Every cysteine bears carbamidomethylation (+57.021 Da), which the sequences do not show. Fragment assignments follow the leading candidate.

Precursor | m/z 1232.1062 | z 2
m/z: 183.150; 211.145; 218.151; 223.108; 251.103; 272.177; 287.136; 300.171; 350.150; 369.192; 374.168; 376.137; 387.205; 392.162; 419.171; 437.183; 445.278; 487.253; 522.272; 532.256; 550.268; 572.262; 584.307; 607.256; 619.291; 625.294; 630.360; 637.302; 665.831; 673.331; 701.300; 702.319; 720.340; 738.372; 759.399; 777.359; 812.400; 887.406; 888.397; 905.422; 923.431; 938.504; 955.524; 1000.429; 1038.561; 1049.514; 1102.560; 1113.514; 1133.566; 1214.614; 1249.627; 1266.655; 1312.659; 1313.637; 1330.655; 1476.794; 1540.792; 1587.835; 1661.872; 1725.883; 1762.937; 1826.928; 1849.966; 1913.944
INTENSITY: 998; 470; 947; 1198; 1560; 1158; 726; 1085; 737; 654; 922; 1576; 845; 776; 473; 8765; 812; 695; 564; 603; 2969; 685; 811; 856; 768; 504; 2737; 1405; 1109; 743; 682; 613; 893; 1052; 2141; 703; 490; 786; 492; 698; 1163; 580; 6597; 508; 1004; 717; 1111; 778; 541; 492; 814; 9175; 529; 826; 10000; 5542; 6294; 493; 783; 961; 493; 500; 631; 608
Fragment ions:
183.15: internal-PI-CO
211.15: internal-PI
218.15: y2
223.11: a2
251.10: b2
272.18: internal-WL-CO
287.14: internal-TGQ
300.17: internal-WL
350.15: internal-YW
369.19: internal-WLS-H2O
374.17: internal-STGQ
376.14: internal-PMM(+15.99)
387.21: internal-WLS
419.17: b3-H2O
437.18: b3
445.28: y4
522.27: a4
532.26: b4-H2O
550.27: b4
572.26: internal-PMM(+15.99)PV
619.29: b5-H2O
625.29: internal-PVEGQN
630.36: y6
637.30: b5
665.83: y12 2+
701.30: internal-PMM(+15.99)PVE
720.34: b6-H2O
759.40: y7
777.36: b7-H2O
905.42: b8-H2O
923.43: b8
938.50: y9-NH3
955.52: y9
1038.56: y10-CH4SO
1102.56: y10
1133.57: b10
1266.66: y12-CH4SO
1313.64: y12-NH3
1330.66: y12
1476.79: y14-CH4SO
1540.79: y14
1661.87: y16-CH4SO
1725.88: y16
1826.93: y17
1849.97: y18-CH4SO
1913.94: y18
Rank 1: SYWLSTGQPIPMM(+15.99)PVEGQNIAK
Match probability: 95%
PTMs: oxidation on M13 | Elemental formula: C110H171N27O33S2 | Calculated monoisotopic mass: 2462.1974 Da | Intensity explained: 88% | Backbone bonds with an ion: 13 of 21 | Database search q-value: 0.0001 | Source protein: Collagen IV NC1 domain-containing protein (692625, A0A8R2M9X2) | Position in protein: 1664-1685 | Residues whose order the peaks leave open: S1-Y2, G7-Q8, P9-I10, P11-M12, P14-V15, G17-Q18, N19-I20, A21-K22

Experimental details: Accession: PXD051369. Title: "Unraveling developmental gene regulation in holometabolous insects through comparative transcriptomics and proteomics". Sampled organism(s): Bombyx mori. enzyme=trypsin. Recorded with HCD fragmentation (instrument: Orbitrap Exploris 480).